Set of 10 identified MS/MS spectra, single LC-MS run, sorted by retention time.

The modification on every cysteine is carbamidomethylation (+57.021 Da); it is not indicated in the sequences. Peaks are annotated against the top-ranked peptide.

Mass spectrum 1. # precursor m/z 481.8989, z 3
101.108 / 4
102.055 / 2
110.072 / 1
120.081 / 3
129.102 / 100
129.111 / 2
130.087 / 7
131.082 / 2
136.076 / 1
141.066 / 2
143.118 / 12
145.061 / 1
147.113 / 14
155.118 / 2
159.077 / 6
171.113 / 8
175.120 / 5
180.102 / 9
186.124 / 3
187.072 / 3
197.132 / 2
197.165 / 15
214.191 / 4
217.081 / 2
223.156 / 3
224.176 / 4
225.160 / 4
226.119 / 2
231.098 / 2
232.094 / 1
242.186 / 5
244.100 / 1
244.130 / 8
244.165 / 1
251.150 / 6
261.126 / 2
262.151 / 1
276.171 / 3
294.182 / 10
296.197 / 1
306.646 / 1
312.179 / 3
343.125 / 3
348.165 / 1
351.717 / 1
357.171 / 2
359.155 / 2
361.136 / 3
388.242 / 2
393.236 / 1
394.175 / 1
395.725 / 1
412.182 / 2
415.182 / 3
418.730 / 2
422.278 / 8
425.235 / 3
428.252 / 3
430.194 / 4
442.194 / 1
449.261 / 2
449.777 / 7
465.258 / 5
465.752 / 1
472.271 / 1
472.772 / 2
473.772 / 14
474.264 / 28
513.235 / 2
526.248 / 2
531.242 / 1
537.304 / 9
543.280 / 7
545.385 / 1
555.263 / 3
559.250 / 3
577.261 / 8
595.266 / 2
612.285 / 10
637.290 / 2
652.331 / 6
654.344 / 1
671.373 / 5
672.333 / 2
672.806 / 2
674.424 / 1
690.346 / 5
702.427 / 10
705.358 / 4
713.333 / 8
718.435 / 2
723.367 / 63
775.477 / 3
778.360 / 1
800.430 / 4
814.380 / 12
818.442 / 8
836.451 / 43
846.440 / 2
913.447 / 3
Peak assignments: 102.055 = E immonium, 110.072 = H immonium, 143.118 = a2, 171.113 = b2, 175.120 = y1, 306.646 = y6^2, 312.179 = y2, 348.165 = y7-18^2, 357.171 = y7^2, 513.235 = b6-18, 531.242 = b6, 555.263 = y5, 612.285 = y6, 637.290 = y13^2, 672.806 = y14^2, 713.333 = y7, 814.380 = y8, 913.447 = y9
Match: VASGSEVTTGGGEHR (confidence 0.90)
Probably mixed in: KIADDKFK, 2+, precursor 482.78. Ions: 147.113 = y1, 242.186 = b2, 294.182 = y2, 422.278 = y3, 428.252 = b4, 537.304 = y4, 543.280 = b5, 652.331 = y5, 671.373 = b6, 723.367 = y6, 818.442 = b7, 836.451 = y7

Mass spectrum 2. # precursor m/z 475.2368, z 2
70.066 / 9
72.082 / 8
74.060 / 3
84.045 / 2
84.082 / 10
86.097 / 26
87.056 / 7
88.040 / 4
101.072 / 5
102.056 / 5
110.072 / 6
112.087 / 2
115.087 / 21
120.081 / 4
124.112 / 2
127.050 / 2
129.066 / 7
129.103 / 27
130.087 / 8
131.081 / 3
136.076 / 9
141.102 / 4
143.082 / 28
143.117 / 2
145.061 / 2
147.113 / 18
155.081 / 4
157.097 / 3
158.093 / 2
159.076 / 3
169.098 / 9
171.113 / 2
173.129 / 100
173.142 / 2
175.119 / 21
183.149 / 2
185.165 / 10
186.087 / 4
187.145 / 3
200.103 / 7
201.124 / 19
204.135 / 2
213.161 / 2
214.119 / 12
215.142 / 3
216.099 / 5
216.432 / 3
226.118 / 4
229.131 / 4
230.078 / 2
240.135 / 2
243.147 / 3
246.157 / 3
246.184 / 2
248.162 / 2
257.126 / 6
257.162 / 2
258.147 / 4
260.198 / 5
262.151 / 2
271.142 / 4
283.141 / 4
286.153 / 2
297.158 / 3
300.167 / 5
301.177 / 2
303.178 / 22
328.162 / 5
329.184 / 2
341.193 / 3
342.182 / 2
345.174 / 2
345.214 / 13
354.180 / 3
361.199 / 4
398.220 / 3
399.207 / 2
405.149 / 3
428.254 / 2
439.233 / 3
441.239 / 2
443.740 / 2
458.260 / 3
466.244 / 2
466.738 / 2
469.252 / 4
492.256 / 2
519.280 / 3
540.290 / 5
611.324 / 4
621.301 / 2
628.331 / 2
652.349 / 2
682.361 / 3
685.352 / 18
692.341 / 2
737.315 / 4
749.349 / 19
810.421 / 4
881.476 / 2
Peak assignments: 70.066 = P immonium, 74.060 = T immonium, 84.045 = E-18 immonium, 84.082 = K-17 immonium, 86.097 = L/I immonium, 102.056 = E immonium, 129.103 = y1-18, 130.087 = y1-17, 147.113 = y1, 173.129 = a2, 201.124 = b2, 240.135 = b3-18, 248.162 = y2, 258.147 = b3, 329.184 = b4, 345.214 = y3, 405.149 = GAEM[Oxidation] internal, 428.254 = y4-64, 492.256 = y4, 621.301 = y5, 628.331 = y6-64, 685.352 = y7-64, 692.341 = y6, 749.349 = y7
Match: SLGAEM[Oxidation]PTK (confidence 0.99)

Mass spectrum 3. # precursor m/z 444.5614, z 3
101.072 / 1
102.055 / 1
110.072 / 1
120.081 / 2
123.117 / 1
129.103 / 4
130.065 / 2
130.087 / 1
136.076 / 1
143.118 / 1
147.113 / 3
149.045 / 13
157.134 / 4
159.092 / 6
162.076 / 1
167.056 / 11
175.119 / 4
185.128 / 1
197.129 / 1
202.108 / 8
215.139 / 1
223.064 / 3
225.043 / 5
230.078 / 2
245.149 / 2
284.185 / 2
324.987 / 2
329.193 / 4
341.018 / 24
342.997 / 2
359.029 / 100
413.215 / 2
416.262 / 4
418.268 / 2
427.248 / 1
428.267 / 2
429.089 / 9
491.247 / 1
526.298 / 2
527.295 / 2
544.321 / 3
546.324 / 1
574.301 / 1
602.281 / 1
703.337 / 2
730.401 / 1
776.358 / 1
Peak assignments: 101.072 = Q immonium, 102.055 = E immonium, 159.092 = W immonium, 175.119 = y1, 416.262 = y3, 527.295 = y4-17, 544.321 = y4, 602.281 = b5, 730.401 = y5
Match: KESEQWQQLR (confidence 0.90)

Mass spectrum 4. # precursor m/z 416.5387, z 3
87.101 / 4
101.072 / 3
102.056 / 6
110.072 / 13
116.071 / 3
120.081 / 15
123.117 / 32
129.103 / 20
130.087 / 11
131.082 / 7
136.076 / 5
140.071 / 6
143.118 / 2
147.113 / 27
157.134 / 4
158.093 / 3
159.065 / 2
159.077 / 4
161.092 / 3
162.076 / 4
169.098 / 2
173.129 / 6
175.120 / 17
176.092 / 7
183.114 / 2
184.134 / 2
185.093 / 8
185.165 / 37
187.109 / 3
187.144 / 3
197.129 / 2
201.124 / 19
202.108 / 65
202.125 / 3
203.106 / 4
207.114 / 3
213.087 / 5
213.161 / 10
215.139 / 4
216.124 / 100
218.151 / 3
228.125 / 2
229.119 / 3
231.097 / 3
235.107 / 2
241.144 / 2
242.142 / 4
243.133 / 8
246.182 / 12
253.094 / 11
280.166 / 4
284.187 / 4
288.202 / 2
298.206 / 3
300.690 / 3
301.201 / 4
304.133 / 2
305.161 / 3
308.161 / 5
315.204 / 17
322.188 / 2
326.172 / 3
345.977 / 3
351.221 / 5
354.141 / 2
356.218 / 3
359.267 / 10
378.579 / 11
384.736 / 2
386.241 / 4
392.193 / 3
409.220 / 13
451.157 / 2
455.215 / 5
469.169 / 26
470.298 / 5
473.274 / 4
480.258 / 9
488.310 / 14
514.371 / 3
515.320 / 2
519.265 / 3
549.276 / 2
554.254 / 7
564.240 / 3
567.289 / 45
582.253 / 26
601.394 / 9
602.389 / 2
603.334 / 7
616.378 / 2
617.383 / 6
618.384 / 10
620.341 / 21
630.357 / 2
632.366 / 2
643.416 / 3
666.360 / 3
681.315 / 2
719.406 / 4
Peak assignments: 110.072 = H immonium, 120.081 = F immonium, 158.093 = y1-17, 175.120 = y1, 253.094 = b2, 305.161 = y2-17, 322.188 = y2, 354.141 = b3, 392.193 = y3-17, 409.220 = y3, 451.157 = b4-18, 469.169 = b4, 480.258 = y4, 549.276 = y5-18, 564.240 = b5-18, 567.289 = y5, 582.253 = b5, 666.360 = y6
Match: HDTDLVSASFR (confidence 0.99)

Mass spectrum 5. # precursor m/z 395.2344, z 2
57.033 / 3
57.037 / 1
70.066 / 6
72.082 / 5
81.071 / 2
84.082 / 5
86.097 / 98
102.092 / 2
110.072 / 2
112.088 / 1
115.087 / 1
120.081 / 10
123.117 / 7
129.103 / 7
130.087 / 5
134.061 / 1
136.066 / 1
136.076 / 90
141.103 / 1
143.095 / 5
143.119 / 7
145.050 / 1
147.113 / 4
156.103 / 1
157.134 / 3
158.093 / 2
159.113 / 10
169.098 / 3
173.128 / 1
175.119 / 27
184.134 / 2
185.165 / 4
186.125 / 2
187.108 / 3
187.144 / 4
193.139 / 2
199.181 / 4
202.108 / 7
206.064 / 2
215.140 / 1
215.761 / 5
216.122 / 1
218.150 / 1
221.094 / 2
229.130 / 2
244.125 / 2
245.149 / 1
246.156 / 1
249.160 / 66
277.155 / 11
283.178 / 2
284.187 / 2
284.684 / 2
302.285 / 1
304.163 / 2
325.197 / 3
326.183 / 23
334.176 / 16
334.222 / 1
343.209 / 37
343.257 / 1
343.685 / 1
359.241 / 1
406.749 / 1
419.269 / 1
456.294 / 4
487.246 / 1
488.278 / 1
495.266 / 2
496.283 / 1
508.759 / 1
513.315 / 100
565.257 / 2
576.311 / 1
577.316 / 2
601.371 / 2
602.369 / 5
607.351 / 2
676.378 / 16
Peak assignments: 70.066 = P immonium, 86.097 = L/I immonium, 112.088 = R-17 immonium, 136.076 = Y immonium, 141.103 = PA-28 internal, 158.093 = y1-17, 169.098 = PA internal, 175.119 = y1, 221.094 = YG internal, 229.130 = y2-17, 246.156 = y2, 249.160 = a2, 277.155 = b2, 325.197 = y3-18, 326.183 = y3-17, 334.176 = b3, 343.209 = y3, 456.294 = y4, 496.283 = y5-17, 513.315 = y5, 676.378 = y6
Match: LYGIPAR (confidence 0.99)

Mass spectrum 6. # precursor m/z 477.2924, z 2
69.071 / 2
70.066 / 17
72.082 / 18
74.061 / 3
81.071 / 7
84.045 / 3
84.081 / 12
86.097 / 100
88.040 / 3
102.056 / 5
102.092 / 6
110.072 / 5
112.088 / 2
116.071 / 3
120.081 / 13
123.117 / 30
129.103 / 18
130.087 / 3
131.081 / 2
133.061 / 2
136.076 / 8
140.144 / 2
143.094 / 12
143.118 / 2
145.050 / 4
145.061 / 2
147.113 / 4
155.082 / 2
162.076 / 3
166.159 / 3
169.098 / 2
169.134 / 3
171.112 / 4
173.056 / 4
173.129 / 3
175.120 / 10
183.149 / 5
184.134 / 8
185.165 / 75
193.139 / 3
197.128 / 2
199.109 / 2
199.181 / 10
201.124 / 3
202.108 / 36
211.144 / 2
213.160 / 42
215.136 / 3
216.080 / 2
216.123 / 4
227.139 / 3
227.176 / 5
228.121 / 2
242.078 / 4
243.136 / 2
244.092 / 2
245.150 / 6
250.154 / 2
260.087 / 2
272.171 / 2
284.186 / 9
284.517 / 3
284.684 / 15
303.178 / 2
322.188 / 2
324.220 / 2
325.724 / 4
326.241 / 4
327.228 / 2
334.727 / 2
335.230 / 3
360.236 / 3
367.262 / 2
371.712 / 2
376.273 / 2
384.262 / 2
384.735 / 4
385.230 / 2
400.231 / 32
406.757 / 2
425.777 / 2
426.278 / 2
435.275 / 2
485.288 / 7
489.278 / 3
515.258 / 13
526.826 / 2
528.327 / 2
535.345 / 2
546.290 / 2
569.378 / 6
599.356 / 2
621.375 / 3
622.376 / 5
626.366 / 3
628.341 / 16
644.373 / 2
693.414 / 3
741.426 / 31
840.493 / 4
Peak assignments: 70.066 = P immonium, 72.082 = V immonium, 84.045 = Q-17 immonium, 86.097 = L/I immonium, 88.040 = D immonium, 112.088 = R-17 immonium, 116.071 = y1, 185.165 = a2, 199.181 = LL-28 internal, 213.160 = b2, 227.176 = LL internal, 244.092 = DQ internal, 272.171 = y2, 326.241 = b3, 400.231 = y3, 515.258 = y4, 628.341 = y5, 741.426 = y6, 840.493 = y7
Match: IVLLDQRP (confidence 0.99)

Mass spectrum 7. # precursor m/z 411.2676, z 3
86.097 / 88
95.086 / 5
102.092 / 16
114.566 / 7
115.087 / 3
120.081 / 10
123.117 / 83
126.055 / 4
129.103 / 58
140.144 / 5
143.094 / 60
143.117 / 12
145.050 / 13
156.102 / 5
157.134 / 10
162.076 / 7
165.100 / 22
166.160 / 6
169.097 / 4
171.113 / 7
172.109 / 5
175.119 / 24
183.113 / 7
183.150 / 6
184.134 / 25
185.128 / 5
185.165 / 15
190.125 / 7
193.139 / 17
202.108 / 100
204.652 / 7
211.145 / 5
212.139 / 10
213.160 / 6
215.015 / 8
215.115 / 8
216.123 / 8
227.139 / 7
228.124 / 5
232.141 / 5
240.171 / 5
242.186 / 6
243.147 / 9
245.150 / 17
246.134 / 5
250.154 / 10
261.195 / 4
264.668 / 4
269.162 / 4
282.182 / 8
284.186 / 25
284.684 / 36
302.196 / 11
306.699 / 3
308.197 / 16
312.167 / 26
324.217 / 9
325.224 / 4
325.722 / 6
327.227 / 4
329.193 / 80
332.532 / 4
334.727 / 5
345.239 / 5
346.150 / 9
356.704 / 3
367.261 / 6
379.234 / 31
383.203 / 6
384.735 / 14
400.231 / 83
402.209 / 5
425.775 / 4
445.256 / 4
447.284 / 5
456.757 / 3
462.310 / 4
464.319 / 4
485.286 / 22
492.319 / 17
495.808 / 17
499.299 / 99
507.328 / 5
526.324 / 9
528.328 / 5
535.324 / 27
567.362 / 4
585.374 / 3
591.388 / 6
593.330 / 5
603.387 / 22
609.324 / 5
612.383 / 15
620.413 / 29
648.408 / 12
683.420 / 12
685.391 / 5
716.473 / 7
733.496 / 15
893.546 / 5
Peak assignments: 86.097 = L/I immonium, 143.117 = VA-28 internal, 157.134 = LA-28 internal, 165.100 = y3^2, 169.097 = AP internal, 171.113 = VA internal, 175.119 = y1, 183.150 = PL-28 internal, 185.128 = LA internal, 185.165 = IV-28 internal, 211.145 = PL internal, 213.160 = IV internal, 215.115 = y2-17, 232.141 = y2, 242.186 = b2, 250.154 = y5^2, 282.182 = PLA internal, 302.196 = b6-17^2, 306.699 = y6^2, 308.197 = PPL internal, 312.167 = y3-17, 329.193 = y3, 379.234 = PPLA internal, 383.203 = y4-17, 400.231 = y4, 447.284 = y9^2, 492.319 = b10-17^2, 495.808 = y10^2, 499.299 = y5, 591.388 = PPLAIV internal, 603.387 = b6-17, 612.383 = y6, 620.413 = b6, 683.420 = y7, 716.473 = b7-17, 733.496 = b7
Match: LKPPLAIVAPGR (confidence 0.99)

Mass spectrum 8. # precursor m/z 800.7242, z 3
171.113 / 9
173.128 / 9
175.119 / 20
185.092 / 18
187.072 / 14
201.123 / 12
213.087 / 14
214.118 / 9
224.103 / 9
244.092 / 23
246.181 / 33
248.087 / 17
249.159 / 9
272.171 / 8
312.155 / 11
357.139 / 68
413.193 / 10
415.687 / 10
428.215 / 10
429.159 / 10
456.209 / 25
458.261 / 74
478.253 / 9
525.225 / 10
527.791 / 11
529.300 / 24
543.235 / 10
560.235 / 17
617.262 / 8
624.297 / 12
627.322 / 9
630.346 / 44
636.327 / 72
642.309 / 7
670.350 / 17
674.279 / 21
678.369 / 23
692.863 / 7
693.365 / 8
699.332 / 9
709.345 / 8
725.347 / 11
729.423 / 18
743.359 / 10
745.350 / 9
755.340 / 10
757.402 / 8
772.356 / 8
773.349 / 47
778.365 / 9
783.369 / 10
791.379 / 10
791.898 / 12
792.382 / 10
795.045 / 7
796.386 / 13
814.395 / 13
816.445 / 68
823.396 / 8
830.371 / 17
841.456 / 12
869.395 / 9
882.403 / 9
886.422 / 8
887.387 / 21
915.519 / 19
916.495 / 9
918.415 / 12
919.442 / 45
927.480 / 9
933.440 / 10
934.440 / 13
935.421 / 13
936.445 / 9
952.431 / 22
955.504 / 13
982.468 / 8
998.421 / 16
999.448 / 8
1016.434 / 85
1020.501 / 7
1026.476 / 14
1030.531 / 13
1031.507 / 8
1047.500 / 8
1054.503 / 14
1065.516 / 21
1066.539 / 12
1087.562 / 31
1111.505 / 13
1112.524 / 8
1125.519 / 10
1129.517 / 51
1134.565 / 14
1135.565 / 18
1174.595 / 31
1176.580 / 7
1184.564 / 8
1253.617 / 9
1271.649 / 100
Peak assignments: 173.128 = VT-28 internal, 185.092 = PS internal, 187.072 = EG internal, 201.123 = VT internal, 213.087 = PD internal, 214.118 = GGV internal, 244.092 = EGG internal, 246.181 = y2, 312.155 = PDV internal, 357.139 = PSGD internal, 456.209 = PSGDV internal, 458.261 = y4, 529.300 = y5, 560.235 = b5, 617.262 = b6, 627.322 = y13-18^2, 630.346 = y6, 636.327 = y13^2, 674.279 = b7, 692.863 = y14^2, 693.365 = y14^2 isotope, 745.350 = a8, 755.340 = b8-18, 773.349 = b8, 795.045 = precursor-17^3, 816.445 = y8, 823.396 = b10-64, 830.371 = b9, 887.387 = b10, 915.519 = y9, 952.431 = b11-64, 998.421 = b11-18, 1016.434 = b11, 1030.531 = y10, 1065.516 = b12-64, 1087.562 = y11, 1111.505 = b12-18, 1129.517 = b12, 1174.595 = y12, 1271.649 = y13
Match: M[Oxidation]PSVEGGVGGELPSGDVSVTAPDVK (confidence 0.99)

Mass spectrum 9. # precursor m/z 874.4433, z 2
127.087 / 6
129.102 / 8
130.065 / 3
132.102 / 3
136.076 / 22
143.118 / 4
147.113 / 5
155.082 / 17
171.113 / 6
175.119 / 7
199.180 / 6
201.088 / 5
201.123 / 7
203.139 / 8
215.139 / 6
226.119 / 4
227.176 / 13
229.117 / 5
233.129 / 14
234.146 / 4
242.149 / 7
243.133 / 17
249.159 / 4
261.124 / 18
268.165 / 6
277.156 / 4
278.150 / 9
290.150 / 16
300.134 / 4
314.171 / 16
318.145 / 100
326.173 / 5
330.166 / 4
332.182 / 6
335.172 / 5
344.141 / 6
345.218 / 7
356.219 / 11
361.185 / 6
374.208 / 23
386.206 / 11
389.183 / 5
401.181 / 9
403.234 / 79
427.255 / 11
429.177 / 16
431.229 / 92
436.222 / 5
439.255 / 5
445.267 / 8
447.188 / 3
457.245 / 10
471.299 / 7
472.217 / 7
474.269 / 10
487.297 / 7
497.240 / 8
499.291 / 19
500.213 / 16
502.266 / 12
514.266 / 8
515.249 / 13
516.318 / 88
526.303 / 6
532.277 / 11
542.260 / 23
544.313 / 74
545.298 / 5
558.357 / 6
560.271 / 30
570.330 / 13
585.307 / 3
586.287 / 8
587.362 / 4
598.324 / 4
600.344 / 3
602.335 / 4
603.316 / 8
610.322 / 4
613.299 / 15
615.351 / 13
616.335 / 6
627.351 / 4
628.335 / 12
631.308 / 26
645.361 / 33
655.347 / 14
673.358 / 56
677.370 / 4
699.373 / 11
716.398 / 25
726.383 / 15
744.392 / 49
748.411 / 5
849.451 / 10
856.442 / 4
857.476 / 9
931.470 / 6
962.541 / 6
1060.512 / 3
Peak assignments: 129.102 = y1-18, 147.113 = y1, 201.123 = a2, 229.117 = b2, 234.146 = y2, 344.141 = b3, 436.222 = y4, 532.277 = y5-17, 602.335 = y6-18, 603.316 = y6-17, 677.370 = y7, 748.411 = y8, 849.451 = y9, 962.541 = y10
Match: LDDAEELLTAGAIAMSK (confidence 0.90)

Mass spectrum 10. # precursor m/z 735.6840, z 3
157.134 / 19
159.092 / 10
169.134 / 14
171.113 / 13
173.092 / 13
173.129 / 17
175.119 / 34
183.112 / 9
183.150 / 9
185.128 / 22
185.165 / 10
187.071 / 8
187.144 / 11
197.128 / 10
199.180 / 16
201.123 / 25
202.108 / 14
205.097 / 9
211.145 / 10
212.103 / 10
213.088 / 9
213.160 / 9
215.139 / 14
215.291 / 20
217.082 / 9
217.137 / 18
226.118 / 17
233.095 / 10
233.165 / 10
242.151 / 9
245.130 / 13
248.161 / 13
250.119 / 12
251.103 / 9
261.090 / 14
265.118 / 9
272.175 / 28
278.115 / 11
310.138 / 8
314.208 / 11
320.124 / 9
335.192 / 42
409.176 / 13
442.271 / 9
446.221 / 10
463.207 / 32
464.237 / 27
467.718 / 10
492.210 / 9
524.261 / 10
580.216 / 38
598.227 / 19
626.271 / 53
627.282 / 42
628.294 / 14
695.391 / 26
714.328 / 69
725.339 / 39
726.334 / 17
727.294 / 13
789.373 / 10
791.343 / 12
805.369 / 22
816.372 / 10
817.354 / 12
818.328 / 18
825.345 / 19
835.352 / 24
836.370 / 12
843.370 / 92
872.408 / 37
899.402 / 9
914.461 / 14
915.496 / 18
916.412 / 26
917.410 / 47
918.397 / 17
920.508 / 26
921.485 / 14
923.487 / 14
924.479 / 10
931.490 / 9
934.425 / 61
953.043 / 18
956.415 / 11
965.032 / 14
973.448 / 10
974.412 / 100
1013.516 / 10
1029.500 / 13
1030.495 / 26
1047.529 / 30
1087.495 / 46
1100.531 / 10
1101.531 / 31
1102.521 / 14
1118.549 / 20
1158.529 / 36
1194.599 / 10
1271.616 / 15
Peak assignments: 157.134 = LA-28 internal, 159.092 = y3-18^2, 173.092 = TA internal, 185.128 = LA internal, 185.165 = VL-28 internal, 205.097 = b2, 213.160 = VL internal, 217.082 = DT internal, 217.137 = LM-28 internal, 233.095 = ME-28 internal, 245.130 = LM internal, 248.161 = y2, 251.103 = SY internal, 261.090 = ME internal, 320.124 = b3, 335.192 = y3, 446.221 = y4-18, 464.237 = y4, 492.210 = b5, 714.328 = y6, 817.354 = b9-18, 818.328 = b9-17, 835.352 = b9, 843.370 = y7, 916.412 = b10-18, 917.410 = b10-17, 934.425 = b10, 974.412 = y8, 1030.495 = b11-17, 1087.495 = y9, 1100.531 = b12-18, 1101.531 = b12-17, 1118.549 = b12, 1158.529 = y10, 1271.616 = y11
Match: FGDTAANTGVLALMESYESTK (confidence 0.99)

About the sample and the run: The specimen is from Ectocarpus siliculosus. Histones acid-extracted from isolated nuclei, TCA-precipitated, separated on 14% SDS-PAGE; bands excised and digested with trypsin/LysC (or chymotrypsin, ArgC, elastase); nanoLC-MS/MS on Q Exactive HF-X or TripleTOF 6600, Mascot search. Sample details: strain: Ec32; material: histones from isolated nuclei; extract: acid-extracted histones, SDS-PAGE gel band, protease digest. Enzyme: trypsin. Instrument = Q Exactive HF-X; fragmentation = HCD.